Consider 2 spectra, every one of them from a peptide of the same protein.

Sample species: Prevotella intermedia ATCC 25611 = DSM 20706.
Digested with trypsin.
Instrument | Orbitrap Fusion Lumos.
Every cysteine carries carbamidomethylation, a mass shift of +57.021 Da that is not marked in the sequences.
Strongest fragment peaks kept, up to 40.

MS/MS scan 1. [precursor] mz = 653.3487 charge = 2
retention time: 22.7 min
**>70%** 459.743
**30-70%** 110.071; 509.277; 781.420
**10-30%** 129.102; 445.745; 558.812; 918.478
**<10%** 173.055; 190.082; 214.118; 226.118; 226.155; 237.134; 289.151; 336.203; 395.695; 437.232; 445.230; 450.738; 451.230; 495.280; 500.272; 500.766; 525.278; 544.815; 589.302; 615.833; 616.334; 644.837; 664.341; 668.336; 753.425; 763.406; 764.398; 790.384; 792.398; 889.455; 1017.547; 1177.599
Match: KPQAENIHVVNG
Match probability: 0.99
Other possibilities: none
Identified fragments: 190.08 = y(2), 289.15 = y(3), 525.28 = y(5), 1177.60 = y(11), 589.30 = y(11)^2, 226.16 = b(2), 668.34 = b(6), 781.42 = b(7), 918.48 = b(8), 459.74 = b(8)^2, 1017.55 = b(9), 509.28 = b(9)^2, 558.81 = b(10)^2, 615.83 = b(11)^2, 173.06 = y(2)-NH3, 336.20 = b(3)-H2O, 763.41 = b(7)-H2O, 764.40 = b(7)-NH3, 450.74 = b(8)-H2O^2, 451.23 = b(8)-NH3^2, 500.27 = b(9)-H2O^2, 500.77 = b(9)-NH3^2, 753.43 = a(7), 644.84 = precursor-NH3^2, 214.12 = internal-VN, 226.12 = internal-PQ, 237.13 = internal-HV, 110.07 = imm(H)

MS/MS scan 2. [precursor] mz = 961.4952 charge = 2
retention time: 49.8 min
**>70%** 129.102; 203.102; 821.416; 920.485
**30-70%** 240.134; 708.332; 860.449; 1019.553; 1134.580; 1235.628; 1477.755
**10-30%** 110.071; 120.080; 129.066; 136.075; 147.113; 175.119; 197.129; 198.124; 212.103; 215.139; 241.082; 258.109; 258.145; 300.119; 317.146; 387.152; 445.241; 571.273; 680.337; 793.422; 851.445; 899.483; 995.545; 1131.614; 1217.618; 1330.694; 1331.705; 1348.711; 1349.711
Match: GAEELAHLVVDTIEKNPS
Match probability: 0.99
Other possibilities: none
Identified fragments: 203.10 = y(2), 317.15 = y(3), 445.24 = y(4), 129.07 = b(2), 258.11 = b(3), 387.15 = b(4), 571.27 = b(6), 708.33 = b(7), 821.42 = b(8), 920.49 = b(9), 1019.55 = b(10), 1134.58 = b(11), 1235.63 = b(12), 1348.71 = b(13), 1477.76 = b(14), 860.45 = b(16)^2, 300.12 = y(3)-NH3, 1217.62 = b(12)-H2O, 1330.69 = b(13)-H2O, 851.45 = b(16)-H2O^2, 680.34 = a(7), 793.42 = a(8), 197.13 = internal-TI-H2O, 212.10 = internal-NP, 215.14 = internal-TI, 240.13 = internal-EK-H2O, 258.15 = internal-EK, 110.07 = imm(H), 1331.71 = b(13)-H2O M+1, 1349.71 = b(13) M+1

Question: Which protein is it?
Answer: Formate--tetrahydrofolate ligase (fhs, A0A2D3NBK1).

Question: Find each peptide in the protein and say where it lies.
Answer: GAEELAHLVVDTIEKNPS (414-431), KPQAENIHVVNG (538-549).

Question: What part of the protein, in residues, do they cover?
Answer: Sequence coverage is 5% (30 of 555 residues).